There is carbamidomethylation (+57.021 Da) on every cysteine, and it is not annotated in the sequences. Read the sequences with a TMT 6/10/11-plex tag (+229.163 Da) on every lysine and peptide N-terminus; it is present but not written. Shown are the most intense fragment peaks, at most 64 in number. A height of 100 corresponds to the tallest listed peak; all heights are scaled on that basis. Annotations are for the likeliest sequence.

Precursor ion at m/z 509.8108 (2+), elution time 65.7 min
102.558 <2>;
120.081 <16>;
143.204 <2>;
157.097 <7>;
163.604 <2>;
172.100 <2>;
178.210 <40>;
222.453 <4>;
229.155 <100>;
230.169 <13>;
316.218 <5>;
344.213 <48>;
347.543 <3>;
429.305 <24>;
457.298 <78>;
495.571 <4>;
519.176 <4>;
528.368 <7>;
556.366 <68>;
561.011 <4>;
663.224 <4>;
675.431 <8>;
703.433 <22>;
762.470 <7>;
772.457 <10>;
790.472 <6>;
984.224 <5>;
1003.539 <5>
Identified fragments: y_2 229.16, b_1 344.21, b_2 457.30, b_3 556.37, b_4 703.43, b_5 790.47, b_5-18 772.46, a_1 316.22, a_2 429.31, a_3 528.37, a_5 762.47, immonium F 120.08, whole tag 230.17
Interpretation: NIVFSPL
Est. probability: 0.95
Bond coverage: 5 of 6; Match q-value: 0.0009; Cleavage: one end was not made by the enzyme; Residues whose order the peaks leave open: P6-L7

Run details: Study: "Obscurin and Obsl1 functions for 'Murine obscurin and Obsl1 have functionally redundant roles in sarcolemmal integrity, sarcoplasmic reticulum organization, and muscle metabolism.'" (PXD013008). This one is from Mus musculus. Conditions of this sample: run type: fraction series; material: soleus muscle. Digestion enzyme: trypsin. Measured on LTQ Orbitrap Elite (HCD).